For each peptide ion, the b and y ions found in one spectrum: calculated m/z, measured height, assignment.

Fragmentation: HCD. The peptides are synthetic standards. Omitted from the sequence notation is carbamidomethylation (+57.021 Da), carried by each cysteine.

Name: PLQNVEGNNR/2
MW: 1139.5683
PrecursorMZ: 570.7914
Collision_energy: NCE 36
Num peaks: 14
175.12 11 y1
211.14 41 b2
289.16 4 y2
339.20 28 b3
403.20 5 y3
453.25 13 b4
460.23 69 y4
465.72 1 y8++
552.31 6 b5
589.27 80 y5
688.34 46 y6
802.38 100 y7
930.44 100 y8
1043.52 39 y9

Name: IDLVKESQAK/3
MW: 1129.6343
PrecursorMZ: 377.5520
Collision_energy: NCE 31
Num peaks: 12
147.11 52 y1
218.15 19 y2
229.12 58 b2
345.69 39 y6++
349.71 8 b6++
395.23 36 y7++
433.24 36 y4
451.77 23 y8++
509.28 52 y9++
562.28 62 y5
690.38 100 y6
789.45 35 y7

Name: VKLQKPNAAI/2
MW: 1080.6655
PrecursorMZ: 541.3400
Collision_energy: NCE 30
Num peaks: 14
132.10 15 y1
203.14 15 y2
228.17 56 b2
341.25 12 b3
440.27 12 b8++
469.31 15 b4
475.79 50 b9++
485.27 47 y5
491.81 59 y9++
597.41 9 b5
613.37 26 y6
741.43 29 y7
854.51 100 y8
950.58 12 b9

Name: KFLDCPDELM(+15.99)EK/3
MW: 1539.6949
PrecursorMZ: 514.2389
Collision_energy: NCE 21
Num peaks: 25
147.11 3 y1
268.64 2 y4++
276.16 5 y2
276.17 4 b2
332.66 10 b5++
333.16 5 y5++
381.19 1 b6++
389.25 18 b3
423.19 23 y3
438.70 11 b7++
439.20 100 y7++
503.22 9 b8++
504.28 35 b4
519.22 11 y8++
536.27 39 y4
559.76 2 b9++
576.73 4 y9++
633.27 4 y10++
664.31 80 b5
665.32 68 y5
706.81 1 y11++
780.34 22 y6
876.39 11 b7
877.40 45 y7
1005.43 7 b8

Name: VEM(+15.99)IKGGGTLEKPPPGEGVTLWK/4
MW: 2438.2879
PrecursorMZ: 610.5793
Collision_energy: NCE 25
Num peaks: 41
147.11 4 y1
229.12 37 b2
323.70 2 y5++
333.19 9 y2
352.21 2 y6++
376.15 11 b3
445.23 4 b9++
446.28 4 y3
452.91 2 b13+++
485.26 9 b14+++
489.24 4 b4
493.77 2 y9++
501.77 2 b10++
517.62 9 y14+++
536.62 2 b16+++
542.30 4 y10++
547.32 28 y4
566.29 2 b11++
579.63 9 b17+++
590.82 50 y11++
598.64 4 b18+++
646.39 2 y5
651.03 4 y19+++
654.87 9 y12++
678.86 4 b13++
688.72 13 y20+++
703.41 24 y6
719.39 22 y13++
737.73 100 y21+++
775.93 15 y14++
780.75 59 y22+++
788.40 4 b8
804.43 4 b16++
832.46 2 y7
868.95 7 b17++
889.48 15 y8
897.46 15 b18++
911.99 4 y18++
986.53 7 y9
1083.58 4 y10
1180.64 9 y11

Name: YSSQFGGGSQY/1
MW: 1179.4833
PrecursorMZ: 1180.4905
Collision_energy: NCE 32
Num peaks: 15
182.08 9 y1
251.10 100 b2
310.14 55 y2
338.13 10 b3
397.17 15 y3
466.19 45 b4
511.21 18 y5
568.24 78 y6
613.26 39 b5
670.28 10 b6
715.30 46 y7
727.30 8 b7
784.33 14 b8
843.36 6 y8
871.36 6 b9

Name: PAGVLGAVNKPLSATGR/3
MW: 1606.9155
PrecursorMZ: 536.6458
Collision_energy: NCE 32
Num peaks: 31
169.10 16 b2
175.12 2 y1
226.12 35 b3
232.14 1 y2
325.19 25 b4
333.19 3 y3
351.20 13 y7++
404.23 4 y4
415.25 5 y8++
438.27 7 b5
472.27 4 y9++
491.26 18 y5
495.29 4 b6
521.80 3 y10++
557.32 5 y11++
566.33 15 b7
585.83 21 y12++
604.34 10 y6
642.38 33 y13++
665.40 6 b8
691.91 4 y14++
701.39 100 y7
720.42 32 y15++
755.94 27 y16++
779.44 3 b9
829.49 8 y8
907.54 1 b10
943.53 15 y9
1042.60 5 y10
1113.64 2 y11
1170.66 6 y12

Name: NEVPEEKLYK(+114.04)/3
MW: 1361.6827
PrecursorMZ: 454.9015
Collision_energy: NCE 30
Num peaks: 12
244.09 54 b2
261.16 22 y1
343.16 20 b3
424.22 17 y2
510.77 100 y7++
537.30 4 y3
560.31 5 y8++
624.83 1 y9++
665.40 4 y4
794.44 12 y5
923.48 13 y6
1020.54 6 y7

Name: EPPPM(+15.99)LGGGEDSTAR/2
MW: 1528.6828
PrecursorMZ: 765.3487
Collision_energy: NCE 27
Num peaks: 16
175.12 1 y1
227.10 3 b2
347.20 1 y3
434.24 4 y4
549.26 2 y5
603.77 5 y12++
652.30 100 y13++
678.31 1 y6
700.83 9 y14++
735.33 4 y7
792.35 9 y8
849.37 23 y9
962.45 9 y10
1109.49 2 y11
1206.54 10 y12
1303.59 12 y13

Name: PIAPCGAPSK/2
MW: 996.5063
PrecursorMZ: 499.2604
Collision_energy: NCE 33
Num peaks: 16
147.11 34 y1
211.14 87 b2
234.14 13 y2
282.18 33 b3
310.15 3 y6++
331.20 70 y3
358.67 30 y7++
394.19 9 y8++
402.23 8 y4
459.26 21 y5
596.29 5 b6
619.29 18 y6
667.32 4 b7
716.34 100 y7
787.38 90 y8
900.46 21 y9

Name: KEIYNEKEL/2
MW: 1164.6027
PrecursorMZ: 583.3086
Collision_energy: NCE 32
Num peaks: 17
132.10 19 y1
258.14 35 b2
261.14 8 y2
371.23 48 b3
389.24 31 y3
453.24 4 b7++
517.76 63 b8++
518.28 31 y4
534.29 23 b4
632.33 27 y5
648.34 17 b5
777.38 100 b6
795.39 48 y6
905.47 44 b7
908.47 38 y7
1034.52 8 b8
1037.52 27 y8

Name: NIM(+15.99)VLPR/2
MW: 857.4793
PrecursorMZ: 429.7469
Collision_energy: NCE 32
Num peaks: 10
175.12 12 y1
228.13 22 b2
272.17 48 y2
316.18 5 y5++
372.73 5 y6++
375.17 14 b3
385.26 40 y3
484.32 100 y4
631.36 95 y5
744.44 3 y6